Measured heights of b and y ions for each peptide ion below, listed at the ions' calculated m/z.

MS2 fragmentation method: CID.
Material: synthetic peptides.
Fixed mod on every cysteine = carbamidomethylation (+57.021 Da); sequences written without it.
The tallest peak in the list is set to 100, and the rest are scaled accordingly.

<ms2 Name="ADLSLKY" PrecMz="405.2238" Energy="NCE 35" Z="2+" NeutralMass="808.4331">
<mz_values>182.0812 187.0713 300.1554 310.1761 312.1918 314.6869 369.7053 387.1874 423.2602 500.2715 510.2922 623.3763 628.3665 738.4033</mz_values>
<intensity_values>68 39 28 16 19 3 22 46 43 36 95 100 56 7</intensity_values>
<ann>"y1" "b2" "b3" "y2" "y5++" "b6++" "y6++" "b4" "y3" "b5" "y4" "y5" "b6" "y6"</ann>
</ms2>

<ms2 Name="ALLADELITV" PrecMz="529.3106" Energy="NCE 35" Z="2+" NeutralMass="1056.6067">
<mz_values>185.1284 219.1339 298.2125 332.2180 369.2496 445.3021 484.2766 574.3447 613.3192 689.3716 726.4033 839.4873 873.4928 940.5350</mz_values>
<intensity_values>5 47 7 9 5 16 9 5 21 7 21 100 2 28</intensity_values>
<ann>"b2" "y2" "b3" "y3" "b4" "y4" "b5" "y5" "b6" "y6" "b7" "b8" "y8" "b9"</ann>
</ms2>

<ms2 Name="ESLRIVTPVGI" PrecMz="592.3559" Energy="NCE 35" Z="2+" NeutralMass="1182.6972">
<mz_values>189.1234 288.1918 385.2445 448.7636 484.3186 486.2922 498.2979 526.8086 527.8346 585.3607 599.3511 698.4447 799.4672 854.5458 896.5200 967.6299 995.5884 1052.6099 1054.6619</mz_values>
<intensity_values>4 2 87 7 19 100 31 47 41 1 3 88 94 2 1 1 22 6 3</intensity_values>
<ann>"y2" "y3" "y4" "b8++" "y9++" "y5" "b9++" "b10++" "y10++" "y6" "b5" "y7" "b7" "y8" "b8" "y9" "b9" "b10" "y10"</ann>
</ms2>

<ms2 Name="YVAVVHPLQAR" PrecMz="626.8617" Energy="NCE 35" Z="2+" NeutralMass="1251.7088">
<mz_values>263.1390 334.1761 335.1896 361.2088 374.2146 410.7430 433.2445 460.2773 487.2987 495.7958 504.2873 532.3130 545.3300 584.3515 669.3719 721.4104 820.4788 879.5087 919.5472 990.5844 1007.5673 1078.6044</mz_values>
<intensity_values>15 22 2 9 2 4 26 8 8 55 7 13 6 82 30 100 61 2 9 19 2 2</intensity_values>
<ann>"b2" "b3" "b6++" "y6++" "y3" "y7++" "b4" "y8++" "y4" "y9++" "b9++" "b5" "y10++" "y5" "b6" "y6" "y7" "b8" "y8" "y9" "b9" "b10"</ann>
</ms2>

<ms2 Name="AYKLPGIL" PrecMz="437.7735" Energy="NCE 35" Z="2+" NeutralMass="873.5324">
<mz_values>132.1019 235.1077 245.1860 363.2027 372.2262 399.2602 402.2549 476.2867 512.3442 573.3395 630.3610 640.4392 743.4450 803.5026</mz_values>
<intensity_values>9 28 2 11 24 25 5 18 7 2 8 100 61 3</intensity_values>
<ann>"y1" "b2" "y2" "b3" "b7++" "y4" "y7++" "b4" "y5" "b5" "b6" "y6" "b7" "y7"</ann>
</ms2>

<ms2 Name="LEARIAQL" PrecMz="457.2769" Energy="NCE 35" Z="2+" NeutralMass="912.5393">
<mz_values>132.1019 243.1339 260.1605 314.1711 327.7003 331.1976 336.2136 391.7296 400.7349 444.2816 470.2722 583.3562 654.3933 671.4199 782.4519</mz_values>
<intensity_values>3 10 12 16 35 34 7 68 3 3 6 100 35 1 47</intensity_values>
<ann>"y1" "b2" "y2" "b3" "b6++" "y3" "y6++" "b7++" "y7++" "y4" "b4" "b5" "b6" "y6" "b7"</ann>
</ms2>